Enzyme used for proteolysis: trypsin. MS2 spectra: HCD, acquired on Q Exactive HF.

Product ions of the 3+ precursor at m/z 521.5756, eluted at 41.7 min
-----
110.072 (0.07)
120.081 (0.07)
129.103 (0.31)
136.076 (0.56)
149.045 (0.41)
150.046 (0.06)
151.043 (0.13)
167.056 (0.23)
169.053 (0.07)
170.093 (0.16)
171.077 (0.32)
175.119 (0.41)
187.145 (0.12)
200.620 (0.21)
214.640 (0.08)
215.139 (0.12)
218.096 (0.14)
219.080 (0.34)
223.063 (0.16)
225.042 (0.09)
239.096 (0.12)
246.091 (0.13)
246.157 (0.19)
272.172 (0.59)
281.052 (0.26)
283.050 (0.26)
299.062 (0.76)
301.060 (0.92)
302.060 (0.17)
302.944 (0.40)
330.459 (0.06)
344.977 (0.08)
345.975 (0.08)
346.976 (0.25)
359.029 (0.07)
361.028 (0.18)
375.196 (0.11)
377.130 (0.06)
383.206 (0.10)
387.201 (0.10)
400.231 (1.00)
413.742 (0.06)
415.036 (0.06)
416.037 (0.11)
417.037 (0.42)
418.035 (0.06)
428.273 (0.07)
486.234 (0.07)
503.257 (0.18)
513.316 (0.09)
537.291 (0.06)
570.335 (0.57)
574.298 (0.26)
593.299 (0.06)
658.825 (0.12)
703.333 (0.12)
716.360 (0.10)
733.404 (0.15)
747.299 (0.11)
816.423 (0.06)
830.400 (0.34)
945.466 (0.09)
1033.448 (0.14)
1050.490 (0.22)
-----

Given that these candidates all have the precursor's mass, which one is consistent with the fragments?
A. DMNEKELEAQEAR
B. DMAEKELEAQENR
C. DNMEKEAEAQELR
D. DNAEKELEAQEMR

Option A.

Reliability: 99%
Fragment matches:
175.119 → y1
219.080 → a2
246.157 → y2
375.196 → y3
486.234 → y4-NH3
503.257 → y4
537.291 → y9^2
574.298 → y5
593.299 → y10-NH3^2
658.825 → y11^2
703.333 → y6
747.299 → b6
816.423 → y7
945.466 → y8
Looks chimeric with: LTRDETNYGIPQR (3+), giving b2 215.139, y3 400.231, y4 513.316, y5 570.335, b6 716.360, y6 733.404, b7 830.400, b9 1050.490